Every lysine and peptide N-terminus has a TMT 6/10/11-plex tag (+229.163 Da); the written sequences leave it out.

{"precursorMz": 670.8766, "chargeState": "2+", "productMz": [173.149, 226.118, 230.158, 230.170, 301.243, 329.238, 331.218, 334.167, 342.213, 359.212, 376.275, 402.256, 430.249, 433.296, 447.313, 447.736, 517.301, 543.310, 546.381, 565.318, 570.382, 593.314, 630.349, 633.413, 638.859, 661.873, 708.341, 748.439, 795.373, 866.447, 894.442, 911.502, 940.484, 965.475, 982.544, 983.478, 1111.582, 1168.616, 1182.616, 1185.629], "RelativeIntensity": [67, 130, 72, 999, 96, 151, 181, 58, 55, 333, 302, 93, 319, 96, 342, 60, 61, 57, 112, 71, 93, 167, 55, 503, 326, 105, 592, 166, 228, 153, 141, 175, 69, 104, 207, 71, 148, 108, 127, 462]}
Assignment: EAYDSVAK (99%)
Mods: only the fixed ones | Precursor mass error: -0.2 ppm | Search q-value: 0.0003 | Source protein: Zinc finger CCCH-type containing 7A (ZC3H7A, A0A8C0Q0Z1) | Residues: 141-148 | Observed mass: 1339.739 Da | Residues the ladder does not order: none
Fragment assignments: y1 at 376.275, y2 at 447.313, y3 at 546.381, y4 at 633.413, y5 at 748.439, y6 at 911.502, y7 at 982.544, b1 at 359.212, b2 at 430.249, b3 at 593.314, b4 at 708.341, b5 at 795.373, b6 at 894.442, b7 at 965.475, a1 at 331.218, a2 at 402.256, a3 at 565.318, a6 at 866.447, p-H2O^2 at 661.873, cleaved tag at 230.170

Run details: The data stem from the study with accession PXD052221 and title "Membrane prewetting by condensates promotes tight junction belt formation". The sample comes from Canis lupus familiaris. Sample details: strain: MDCK-II. The digesting enzyme was trypsin. Mass spectrometer used: Orbitrap Fusion Lumos.